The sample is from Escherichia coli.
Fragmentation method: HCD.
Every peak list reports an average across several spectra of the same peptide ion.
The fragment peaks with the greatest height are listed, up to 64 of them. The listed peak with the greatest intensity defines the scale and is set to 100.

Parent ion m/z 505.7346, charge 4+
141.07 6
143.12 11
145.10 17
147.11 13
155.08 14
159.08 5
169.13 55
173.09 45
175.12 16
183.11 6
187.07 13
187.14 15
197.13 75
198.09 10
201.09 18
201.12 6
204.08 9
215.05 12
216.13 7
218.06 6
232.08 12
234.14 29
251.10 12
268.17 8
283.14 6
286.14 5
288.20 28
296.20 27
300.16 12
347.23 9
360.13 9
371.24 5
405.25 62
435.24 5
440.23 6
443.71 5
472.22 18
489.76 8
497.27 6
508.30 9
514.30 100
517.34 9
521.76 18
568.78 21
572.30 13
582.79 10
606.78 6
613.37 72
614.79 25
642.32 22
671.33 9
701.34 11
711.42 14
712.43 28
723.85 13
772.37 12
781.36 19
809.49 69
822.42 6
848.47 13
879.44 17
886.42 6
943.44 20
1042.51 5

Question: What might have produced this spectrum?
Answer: AC[Carbamidomethyl]GAVDYFC[Carbamidomethyl]QHGHGLISK, very strong, 99%

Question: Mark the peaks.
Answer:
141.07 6 n/a
143.12 11 n/a
145.10 17 n/a
147.11 13 y1+
155.08 14 n/a
159.08 5 n/a
169.13 55 n/a
173.09 45 n/a
175.12 16 n/a
183.11 6 n/a
187.07 13 n/a
187.14 15 n/a
197.13 75 n/a
198.09 10 n/a
201.09 18 n/a
201.12 6 n/a
204.08 9 a2+
215.05 12 n/a
216.13 7 y2-H2O+
218.06 6 n/a
232.08 12 b2+
234.14 29 y2+
251.10 12 n/a
268.17 8 n/a
283.14 6 n/a
286.14 5 n/a
288.20 28 n/a
296.20 27 n/a
300.16 12 n/a
347.23 9 y3+
360.13 9 b4+
371.24 5 n/a
405.25 62 n/a
435.24 5 n/a
440.23 6 n/a
443.71 5 n/a
472.22 18 n/a
489.76 8 n/a
497.27 6 n/a
508.30 9 n/a
514.30 100 n/a
517.34 9 y5+
521.76 18 n/a
568.78 21 y10++
572.30 13 n/a
582.79 10 n/a
606.78 6 n/a
613.37 72 n/a
614.79 25 n/a
642.32 22 y11++
671.33 9 n/a
701.34 11 n/a
711.42 14 y7+
712.43 28 n/a
723.85 13 y12++
772.37 12 n/a
781.36 19 y13++
809.49 69 n/a
822.42 6 n/a
848.47 13 y8+
879.44 17 n/a
886.42 6 y16-NH3++
943.44 20 n/a
1042.51 5 n/a

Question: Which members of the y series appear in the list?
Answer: y1, y2, y3, y5, y7, y8, y10, y11, y12 and y13.